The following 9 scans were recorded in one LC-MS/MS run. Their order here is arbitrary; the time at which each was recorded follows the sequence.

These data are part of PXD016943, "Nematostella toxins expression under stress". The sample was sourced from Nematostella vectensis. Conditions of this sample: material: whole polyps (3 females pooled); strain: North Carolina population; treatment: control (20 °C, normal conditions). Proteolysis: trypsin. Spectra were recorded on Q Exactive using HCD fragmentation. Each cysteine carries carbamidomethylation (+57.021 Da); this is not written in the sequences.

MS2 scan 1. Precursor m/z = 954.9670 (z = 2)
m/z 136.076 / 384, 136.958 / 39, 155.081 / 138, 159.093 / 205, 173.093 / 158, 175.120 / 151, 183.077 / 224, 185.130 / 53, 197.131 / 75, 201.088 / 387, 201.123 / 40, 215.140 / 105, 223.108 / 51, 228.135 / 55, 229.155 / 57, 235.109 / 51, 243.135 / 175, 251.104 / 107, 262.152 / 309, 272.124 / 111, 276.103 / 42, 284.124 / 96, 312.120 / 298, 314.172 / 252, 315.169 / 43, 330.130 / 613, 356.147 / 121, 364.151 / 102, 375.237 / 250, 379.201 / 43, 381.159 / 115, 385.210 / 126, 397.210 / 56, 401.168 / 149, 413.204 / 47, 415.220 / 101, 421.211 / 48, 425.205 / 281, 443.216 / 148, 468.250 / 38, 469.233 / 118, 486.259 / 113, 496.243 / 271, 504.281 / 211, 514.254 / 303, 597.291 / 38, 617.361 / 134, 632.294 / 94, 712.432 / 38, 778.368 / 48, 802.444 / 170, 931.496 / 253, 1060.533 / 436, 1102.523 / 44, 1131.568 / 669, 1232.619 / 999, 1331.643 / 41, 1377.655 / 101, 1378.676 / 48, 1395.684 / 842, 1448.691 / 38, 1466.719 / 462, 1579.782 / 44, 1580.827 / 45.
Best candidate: EAELAYTAEENALEISR (confidence 99%)
Peak labels: 175.12 (y1); 262.15 (y2); 375.24 (y3); 504.28 (y4); 617.36 (y5); 802.44 (y7); 931.50 (y8); 1060.53 (y9); 1131.57 (y10); 1232.62 (y11); 1395.68 (y12); 1466.72 (y13); 201.09 (b2); 330.13 (b3); 443.22 (b4); 514.25 (b5); 778.37 (b7); 183.08 (b2-H2O); 312.12 (b3-H2O); 425.21 (b4-H2O); 496.24 (b5-H2O); 173.09 (a2); 415.22 (a4); 486.26 (a5); 185.13 (internal-LA); 201.12 (internal-IS); 215.14 (internal-EL-CO); 235.11 (internal-AY); 243.14 (internal-EL); 314.17 (internal-AEL); 385.21 (internal-AELA); 136.08 (immonium Y)
RT (min): 103.2

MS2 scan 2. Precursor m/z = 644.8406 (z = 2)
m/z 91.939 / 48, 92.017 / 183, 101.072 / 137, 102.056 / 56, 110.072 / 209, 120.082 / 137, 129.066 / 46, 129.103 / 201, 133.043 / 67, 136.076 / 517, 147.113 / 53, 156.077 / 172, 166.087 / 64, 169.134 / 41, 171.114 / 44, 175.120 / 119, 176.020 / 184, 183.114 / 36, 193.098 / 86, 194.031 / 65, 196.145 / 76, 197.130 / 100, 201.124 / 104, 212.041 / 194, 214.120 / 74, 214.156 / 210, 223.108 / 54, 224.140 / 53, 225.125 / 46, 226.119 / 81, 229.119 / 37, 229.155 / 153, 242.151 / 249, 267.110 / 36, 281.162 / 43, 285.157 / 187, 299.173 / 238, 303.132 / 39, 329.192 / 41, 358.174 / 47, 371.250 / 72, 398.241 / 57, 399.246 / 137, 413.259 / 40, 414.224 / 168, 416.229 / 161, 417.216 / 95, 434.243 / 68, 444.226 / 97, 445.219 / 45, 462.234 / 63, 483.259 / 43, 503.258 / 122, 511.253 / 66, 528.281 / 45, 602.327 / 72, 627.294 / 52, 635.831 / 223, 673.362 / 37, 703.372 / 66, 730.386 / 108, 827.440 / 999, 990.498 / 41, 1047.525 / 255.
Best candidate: QLGYPGAVSSPGR (confidence 99%)
Peak labels: 175.12 (y1); 329.19 (y3); 416.23 (y4); 503.26 (y5); 602.33 (y6); 673.36 (y7); 730.39 (y8); 827.44 (y9); 414.22 (y9^2); 990.50 (y10); 1047.53 (y11); 242.15 (b2); 299.17 (b3); 462.23 (b4); 224.14 (b2-H2O); 225.13 (b2-NH3); 281.16 (b3-H2O); 444.23 (b4-H2O); 101.07 (a1); 214.16 (a2); 434.24 (a4); 635.83 (precursor-H2O^2); 129.07 (internal-GA); 171.11 (internal-LG); 226.12 (internal-PGA); 136.08 (immonium Y)
RT (min): 48.0

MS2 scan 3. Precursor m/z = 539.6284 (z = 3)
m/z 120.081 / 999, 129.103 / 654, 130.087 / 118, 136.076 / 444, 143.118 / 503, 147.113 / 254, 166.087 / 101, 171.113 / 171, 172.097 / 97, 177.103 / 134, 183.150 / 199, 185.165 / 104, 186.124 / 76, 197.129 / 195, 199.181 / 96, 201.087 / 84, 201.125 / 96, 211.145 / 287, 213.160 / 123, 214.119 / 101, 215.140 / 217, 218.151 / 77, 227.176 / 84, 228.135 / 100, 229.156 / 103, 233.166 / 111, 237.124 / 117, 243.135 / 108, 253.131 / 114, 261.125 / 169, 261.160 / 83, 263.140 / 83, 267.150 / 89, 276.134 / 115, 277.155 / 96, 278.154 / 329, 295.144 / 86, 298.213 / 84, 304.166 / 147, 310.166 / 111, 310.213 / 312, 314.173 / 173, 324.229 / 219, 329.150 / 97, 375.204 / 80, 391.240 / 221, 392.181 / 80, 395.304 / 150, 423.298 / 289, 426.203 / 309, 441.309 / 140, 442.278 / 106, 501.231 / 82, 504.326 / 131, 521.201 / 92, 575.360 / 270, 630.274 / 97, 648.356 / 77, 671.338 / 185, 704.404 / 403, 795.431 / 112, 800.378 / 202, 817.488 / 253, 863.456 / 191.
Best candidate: GLKENEELEALIMK (confidence 99%)
Peak labels: 147.11 (y1); 278.15 (y2); 391.24 (y3); 504.33 (y4); 575.36 (y5); 704.40 (y6); 817.49 (y7); 171.11 (b2); 671.34 (b6); 800.38 (b7); 129.10 (y1-H2O); 130.09 (y1-NH3); 261.13 (y2-NH3); 263.14 (b5-NH3^2); 392.18 (b7-NH3^2); 143.12 (a2); 298.21 (internal-ALI); 314.17 (internal-LEA); 501.23 (internal-KENE)
RT (min): 98.4

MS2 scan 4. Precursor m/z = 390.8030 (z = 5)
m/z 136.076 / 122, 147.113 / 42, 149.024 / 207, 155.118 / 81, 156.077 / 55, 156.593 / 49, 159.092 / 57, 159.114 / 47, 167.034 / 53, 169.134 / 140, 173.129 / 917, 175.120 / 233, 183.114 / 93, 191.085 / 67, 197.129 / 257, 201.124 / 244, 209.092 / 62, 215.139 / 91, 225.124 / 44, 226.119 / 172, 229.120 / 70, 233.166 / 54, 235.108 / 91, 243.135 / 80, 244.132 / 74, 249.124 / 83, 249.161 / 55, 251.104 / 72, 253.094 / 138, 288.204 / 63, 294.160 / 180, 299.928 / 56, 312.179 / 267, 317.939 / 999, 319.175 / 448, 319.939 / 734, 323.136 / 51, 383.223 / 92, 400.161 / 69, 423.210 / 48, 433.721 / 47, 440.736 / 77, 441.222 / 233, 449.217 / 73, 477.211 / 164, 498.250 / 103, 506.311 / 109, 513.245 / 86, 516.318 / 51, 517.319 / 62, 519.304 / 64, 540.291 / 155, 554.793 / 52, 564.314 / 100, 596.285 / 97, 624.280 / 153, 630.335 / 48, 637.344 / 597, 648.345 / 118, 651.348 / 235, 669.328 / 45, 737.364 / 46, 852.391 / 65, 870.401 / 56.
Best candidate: TVELDHFLDDKPVEHR (confidence 99%)
Peak labels: 175.12 (y1); 312.18 (y2); 156.59 (y2^2); 441.22 (y3); 540.29 (y4); 637.34 (y5); 319.18 (y5^2); 383.22 (y6^2); 440.74 (y7^2); 294.16 (y7^3); 498.25 (y8^2); 554.79 (y9^2); 201.12 (b2); 423.21 (y3-H2O); 183.11 (b2-H2O); 173.13 (a2); 400.16 (internal-DHF); 513.25 (internal-LDHF)
RT (min): 71.7

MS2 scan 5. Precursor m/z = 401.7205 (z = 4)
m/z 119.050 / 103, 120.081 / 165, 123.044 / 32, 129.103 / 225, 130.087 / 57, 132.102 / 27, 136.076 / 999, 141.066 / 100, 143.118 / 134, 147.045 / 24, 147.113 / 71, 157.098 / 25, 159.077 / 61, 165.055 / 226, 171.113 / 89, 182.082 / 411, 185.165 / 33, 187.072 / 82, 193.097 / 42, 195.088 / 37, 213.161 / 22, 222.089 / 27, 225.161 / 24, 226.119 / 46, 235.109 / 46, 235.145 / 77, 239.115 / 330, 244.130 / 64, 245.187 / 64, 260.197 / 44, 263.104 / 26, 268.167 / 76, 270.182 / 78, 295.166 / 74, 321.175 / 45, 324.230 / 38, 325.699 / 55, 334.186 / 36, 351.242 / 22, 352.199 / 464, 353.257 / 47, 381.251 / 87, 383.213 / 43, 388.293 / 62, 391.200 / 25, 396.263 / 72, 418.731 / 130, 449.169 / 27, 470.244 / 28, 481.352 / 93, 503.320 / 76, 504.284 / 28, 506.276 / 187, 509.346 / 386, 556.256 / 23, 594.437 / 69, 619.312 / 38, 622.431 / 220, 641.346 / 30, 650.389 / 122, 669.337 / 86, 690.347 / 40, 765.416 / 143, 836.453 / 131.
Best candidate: THLPGYVADFDKIK (confidence 99%)
Peak labels: 147.11 (y1); 260.20 (y2); 388.29 (y3); 503.32 (y4); 650.39 (y5); 325.70 (y5^2); 765.42 (y6); 383.21 (y6^2); 836.45 (y7); 418.73 (y7^2); 239.12 (b2); 352.20 (b3); 506.28 (b5); 669.34 (b6); 129.10 (y1-H2O); 130.09 (y1-NH3); 334.19 (b3-H2O); 641.35 (a6); 143.12 (internal-VA-CO); 159.08 (internal-AD-CO); 171.11 (internal-VA); 187.07 (internal-AD); 235.11 (internal-DF-CO); 244.13 (internal-DK); 263.10 (internal-DF); 268.17 (internal-LPG); 391.20 (internal-FDK); 449.17 (internal-ADFD); 504.28 (internal-FDKI); 120.08 (immonium F); 136.08 (immonium Y)
RT (min): 77.9

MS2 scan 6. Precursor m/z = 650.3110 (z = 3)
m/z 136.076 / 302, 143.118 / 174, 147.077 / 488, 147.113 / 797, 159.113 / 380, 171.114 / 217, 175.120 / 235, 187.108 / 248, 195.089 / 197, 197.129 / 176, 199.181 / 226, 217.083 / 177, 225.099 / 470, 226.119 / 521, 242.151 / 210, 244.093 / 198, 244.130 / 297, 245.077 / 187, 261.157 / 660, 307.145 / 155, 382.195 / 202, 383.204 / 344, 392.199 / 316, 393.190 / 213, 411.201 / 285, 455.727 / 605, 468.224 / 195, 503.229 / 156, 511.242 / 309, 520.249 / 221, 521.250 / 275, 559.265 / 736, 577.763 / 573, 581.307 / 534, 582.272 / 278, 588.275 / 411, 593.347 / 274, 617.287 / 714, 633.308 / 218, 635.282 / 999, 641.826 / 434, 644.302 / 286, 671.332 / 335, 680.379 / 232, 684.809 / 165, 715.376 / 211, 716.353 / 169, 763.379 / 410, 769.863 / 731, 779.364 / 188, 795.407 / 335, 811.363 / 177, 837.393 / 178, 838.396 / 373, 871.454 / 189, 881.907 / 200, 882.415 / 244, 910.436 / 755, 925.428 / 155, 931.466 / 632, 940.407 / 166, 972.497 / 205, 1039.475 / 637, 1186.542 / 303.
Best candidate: VSSHGLVDDEFKNEMNK (confidence 99%)
Peak labels: 147.11 (y1); 261.16 (y2); 392.20 (y3); 635.28 (y5); 763.38 (y6); 382.20 (y6^2); 455.73 (y7^2); 520.25 (y8^2); 577.76 (y9^2); 684.81 (y11^2); 769.86 (y13^2); 838.40 (y14^2); 559.27 (y14^3); 881.91 (y15^2); 588.28 (y15^3); 925.43 (y16^2); 617.29 (y16^3); 187.11 (b2); 411.20 (b4); 468.22 (b5); 581.31 (b6); 680.38 (b7); 795.41 (b8); 910.44 (b9); 1039.48 (b10); 1186.54 (b11); 779.36 (b14^2); 244.13 (y2-NH3); 503.23 (y4-H2O); 393.19 (b4-H2O); 159.11 (a2); 383.20 (a4); 644.30 (precursor-H2O^3); 143.12 (internal-GL-CO); 171.11 (internal-GL); 195.09 (internal-HG); 217.08 (internal-DE-CO); 225.10 (internal-SH); 244.09 (internal-NE); 245.08 (internal-DE); 882.42 (y15^2 13C)
RT (min): 47.1

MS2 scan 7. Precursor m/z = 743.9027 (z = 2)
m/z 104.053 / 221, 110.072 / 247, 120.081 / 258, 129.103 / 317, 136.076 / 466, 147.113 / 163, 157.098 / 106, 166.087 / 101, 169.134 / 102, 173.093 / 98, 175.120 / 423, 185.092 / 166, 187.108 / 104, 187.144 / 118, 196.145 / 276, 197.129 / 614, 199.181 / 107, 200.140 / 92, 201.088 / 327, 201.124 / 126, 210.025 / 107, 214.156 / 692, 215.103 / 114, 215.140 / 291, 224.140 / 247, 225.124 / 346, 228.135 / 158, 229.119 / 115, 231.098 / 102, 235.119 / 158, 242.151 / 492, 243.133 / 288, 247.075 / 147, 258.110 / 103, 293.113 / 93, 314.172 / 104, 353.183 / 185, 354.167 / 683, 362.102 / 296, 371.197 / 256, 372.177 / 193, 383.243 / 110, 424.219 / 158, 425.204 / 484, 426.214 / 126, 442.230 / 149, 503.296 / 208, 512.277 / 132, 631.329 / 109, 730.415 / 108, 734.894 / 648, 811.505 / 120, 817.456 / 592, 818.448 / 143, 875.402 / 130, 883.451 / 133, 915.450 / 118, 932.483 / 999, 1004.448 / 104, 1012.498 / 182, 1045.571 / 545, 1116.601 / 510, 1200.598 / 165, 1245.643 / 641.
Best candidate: QLEALDSNLNTLR (confidence 99%)
Peak labels: 175.12 (y1); 503.30 (y4); 730.42 (y6); 817.46 (y7); 932.48 (y8); 1045.57 (y9); 1116.60 (y10); 1245.64 (y11); 242.15 (b2); 371.20 (b3); 442.23 (b4); 915.45 (y8-NH3); 224.14 (b2-H2O); 225.12 (b2-NH3); 353.18 (b3-H2O); 354.17 (b3-NH3); 424.22 (b4-H2O); 425.20 (b4-NH3); 214.16 (a2); 734.89 (precursor-H2O^2); 173.09 (internal-EA-CO); 187.14 (internal-TL-CO); 197.13 (internal-TL-H2O); 200.14 (internal-NL-CO); 201.09 (internal-EA); 201.12 (internal-LD-CO); 215.14 (internal-TL); 228.14 (internal-NL); 229.12 (internal-LD); 243.13 (internal-LE); 314.17 (internal-LEA)
RT (min): 89.6

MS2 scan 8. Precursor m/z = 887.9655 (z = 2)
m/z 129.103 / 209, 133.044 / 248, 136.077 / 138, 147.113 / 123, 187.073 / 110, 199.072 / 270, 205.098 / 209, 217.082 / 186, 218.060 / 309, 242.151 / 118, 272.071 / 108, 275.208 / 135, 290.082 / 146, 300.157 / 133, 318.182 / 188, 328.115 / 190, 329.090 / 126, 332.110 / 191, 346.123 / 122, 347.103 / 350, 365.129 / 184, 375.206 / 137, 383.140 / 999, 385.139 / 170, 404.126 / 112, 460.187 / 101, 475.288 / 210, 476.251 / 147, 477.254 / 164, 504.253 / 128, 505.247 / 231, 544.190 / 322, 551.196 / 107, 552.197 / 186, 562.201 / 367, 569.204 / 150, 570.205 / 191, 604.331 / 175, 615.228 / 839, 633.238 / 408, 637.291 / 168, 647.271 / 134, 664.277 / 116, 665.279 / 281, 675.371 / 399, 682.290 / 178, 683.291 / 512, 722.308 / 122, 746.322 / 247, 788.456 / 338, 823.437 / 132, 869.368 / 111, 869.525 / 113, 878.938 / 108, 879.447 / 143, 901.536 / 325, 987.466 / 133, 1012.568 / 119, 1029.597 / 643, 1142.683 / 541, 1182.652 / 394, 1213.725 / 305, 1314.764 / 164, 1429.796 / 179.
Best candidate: [Acetyl]-SSEDTAIQLIAEAEKK (confidence 99%)
Peak labels: 147.11 (y1); 275.21 (y2); 475.29 (y4); 604.33 (y5); 675.37 (y6); 788.46 (y7); 901.54 (y8); 1029.60 (y9); 1142.68 (y10); 1213.73 (y11); 1314.76 (y12); 1429.80 (y13); 823.44 (y15^2); 217.08 (b2); 346.12 (b3); 562.20 (b5); 633.24 (b6); 746.32 (b7); 987.47 (b9); 129.10 (y1-H2O); 1012.57 (y9-NH3); 199.07 (b2-H2O); 328.12 (b3-H2O); 544.19 (b5-H2O); 615.23 (b6-H2O); 879.45 (precursor-NH3^2); 242.15 (internal-IQ); 332.11 (internal-SED)
RT (min): 114.5

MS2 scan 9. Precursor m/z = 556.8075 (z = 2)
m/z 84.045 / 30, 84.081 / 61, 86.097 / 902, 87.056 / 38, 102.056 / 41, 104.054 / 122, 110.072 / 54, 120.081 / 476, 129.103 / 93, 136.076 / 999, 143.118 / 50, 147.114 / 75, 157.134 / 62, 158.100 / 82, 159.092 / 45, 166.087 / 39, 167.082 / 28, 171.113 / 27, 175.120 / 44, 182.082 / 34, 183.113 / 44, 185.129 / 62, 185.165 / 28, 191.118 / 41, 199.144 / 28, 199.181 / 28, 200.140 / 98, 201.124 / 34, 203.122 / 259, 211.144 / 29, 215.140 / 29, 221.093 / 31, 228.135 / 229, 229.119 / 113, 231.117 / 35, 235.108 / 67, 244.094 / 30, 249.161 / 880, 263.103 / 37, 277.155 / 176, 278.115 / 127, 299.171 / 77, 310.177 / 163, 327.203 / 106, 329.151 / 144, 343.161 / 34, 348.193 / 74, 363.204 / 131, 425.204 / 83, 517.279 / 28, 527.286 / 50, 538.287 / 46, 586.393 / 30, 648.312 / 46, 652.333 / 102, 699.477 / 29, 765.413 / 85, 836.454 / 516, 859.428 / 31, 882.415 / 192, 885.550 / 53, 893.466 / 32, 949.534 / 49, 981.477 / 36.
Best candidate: YIALNLDYK (confidence 99%)
Peak labels: 147.11 (y1); 310.18 (y2); 425.20 (y3); 538.29 (y4); 652.33 (y5); 765.41 (y6); 836.45 (y7); 949.53 (y8); 277.16 (b2); 348.19 (b3); 129.10 (y1-H2O); 249.16 (a2); 157.13 (internal-IA-CO); 185.13 (internal-IA); 200.14 (internal-LN-CO); 201.12 (internal-LD-CO); 228.14 (internal-LN); 229.12 (internal-LD); 299.17 (internal-ALN); 343.16 (internal-NLD); 84.08 (immonium K-NH3); 86.10 (immonium L/I); 87.06 (immonium N); 136.08 (immonium Y)
RT (min): 90.7